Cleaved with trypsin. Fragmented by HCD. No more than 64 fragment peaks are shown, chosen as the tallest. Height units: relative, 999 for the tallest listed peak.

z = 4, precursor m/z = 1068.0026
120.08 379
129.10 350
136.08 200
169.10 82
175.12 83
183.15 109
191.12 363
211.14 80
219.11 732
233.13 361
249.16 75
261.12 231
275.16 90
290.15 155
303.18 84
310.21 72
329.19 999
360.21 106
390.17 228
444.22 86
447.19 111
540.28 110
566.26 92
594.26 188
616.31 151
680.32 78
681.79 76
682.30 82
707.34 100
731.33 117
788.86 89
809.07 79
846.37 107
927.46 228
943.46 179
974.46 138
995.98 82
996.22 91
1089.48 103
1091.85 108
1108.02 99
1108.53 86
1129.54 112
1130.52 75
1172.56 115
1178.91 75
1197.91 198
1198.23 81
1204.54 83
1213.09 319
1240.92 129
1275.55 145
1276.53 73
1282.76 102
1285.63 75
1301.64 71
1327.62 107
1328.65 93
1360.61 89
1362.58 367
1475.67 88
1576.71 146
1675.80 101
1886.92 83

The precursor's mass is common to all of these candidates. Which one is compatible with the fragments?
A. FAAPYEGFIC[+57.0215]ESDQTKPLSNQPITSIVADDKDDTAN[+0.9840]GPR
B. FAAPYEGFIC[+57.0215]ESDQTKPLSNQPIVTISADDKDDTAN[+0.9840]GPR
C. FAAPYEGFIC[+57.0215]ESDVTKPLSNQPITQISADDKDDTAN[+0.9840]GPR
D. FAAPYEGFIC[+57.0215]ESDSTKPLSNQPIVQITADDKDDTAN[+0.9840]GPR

Best fit: B
How many b and y ions does each candidate match? 18 for A, 23 for B, 16 for C and 14 for D.

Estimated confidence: 0.98
Peak annotations: 120.08 is immonium F | 136.08 is immonium Y | 169.10 is int AP | 175.12 is y1 | 183.15 is int PL-CO | 191.12 is a2 | 211.14 is int PL | 219.11 is b2 | 233.13 is int PY-CO | 261.12 is int PY | 290.15 is b3 | 310.21 is int PIV | 329.19 is y3 | 390.17 is int PYE | 444.22 is y4 | 447.19 is int PYEG | 540.28 is int PLSNQ | 594.26 is int PYEGF | 616.31 is y6 | 681.79 is y13 2+ | 707.34 is int PYEGFI | 731.33 is y7 | 788.86 is y15 2+ | 809.07 is y23 3+ | 846.37 is y8 | 943.46 is y18 2+ | 974.46 is y9 | 1089.48 is y10 | 1091.85 is y30 3+ | 1108.02 is y21 2+ | 1129.54 is y31 3+ | 1213.09 is y23 2+ | 1275.55 is y12 | 1362.58 is y13 | 1475.67 is y14 | 1576.71 is y15 | 1675.80 is y16